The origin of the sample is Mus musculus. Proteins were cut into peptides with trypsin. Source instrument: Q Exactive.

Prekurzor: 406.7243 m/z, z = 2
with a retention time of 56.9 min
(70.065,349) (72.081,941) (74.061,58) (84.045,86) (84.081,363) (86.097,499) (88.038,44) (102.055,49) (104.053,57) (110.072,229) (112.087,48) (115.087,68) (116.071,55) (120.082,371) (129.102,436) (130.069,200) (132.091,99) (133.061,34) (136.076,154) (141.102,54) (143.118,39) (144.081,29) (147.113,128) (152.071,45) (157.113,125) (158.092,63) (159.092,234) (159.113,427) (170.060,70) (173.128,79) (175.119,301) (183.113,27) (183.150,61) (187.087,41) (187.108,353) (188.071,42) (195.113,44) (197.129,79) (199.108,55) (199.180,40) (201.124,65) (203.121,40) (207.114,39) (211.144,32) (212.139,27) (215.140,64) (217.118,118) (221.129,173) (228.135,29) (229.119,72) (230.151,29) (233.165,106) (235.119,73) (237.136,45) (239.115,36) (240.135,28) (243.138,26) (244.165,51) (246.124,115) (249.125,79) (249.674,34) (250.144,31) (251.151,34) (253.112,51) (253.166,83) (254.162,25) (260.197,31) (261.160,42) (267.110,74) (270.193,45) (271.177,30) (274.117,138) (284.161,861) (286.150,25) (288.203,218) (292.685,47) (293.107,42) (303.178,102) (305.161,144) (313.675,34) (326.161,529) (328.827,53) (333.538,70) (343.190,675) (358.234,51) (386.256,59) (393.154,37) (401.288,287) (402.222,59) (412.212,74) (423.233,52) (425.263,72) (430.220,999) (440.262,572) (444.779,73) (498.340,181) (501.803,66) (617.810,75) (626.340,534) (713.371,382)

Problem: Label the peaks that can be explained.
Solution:
ion	m/z
y3 +PPA	284.161
y4 +R	440.262
y6 +SW	713.371
b2 +VS	187.108
b5 +WRP	626.340
b5 2+	313.675
y4-NH3	423.233
b5-NH3 2+	305.161
a2	159.113
internal SWR-H2O	412.212
internal SWR	430.220
immonium P	70.065
immonium V	72.081
immonium R-NH3	112.087
immonium W	159.092

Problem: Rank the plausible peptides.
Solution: VSWRPPA [good, 90%]

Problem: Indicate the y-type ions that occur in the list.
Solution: y3, y4 and y6.

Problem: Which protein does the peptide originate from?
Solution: Titin (Ttn, A2ASS6), residues 32036 to 32042.

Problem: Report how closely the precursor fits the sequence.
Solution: Theory gives m/z 406.7243; the error is then 0.0 ppm.

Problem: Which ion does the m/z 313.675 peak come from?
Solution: The ion at m/z 313.675 is b5 2+, corresponding to the first 5 residues (VSWRP), charge 2+.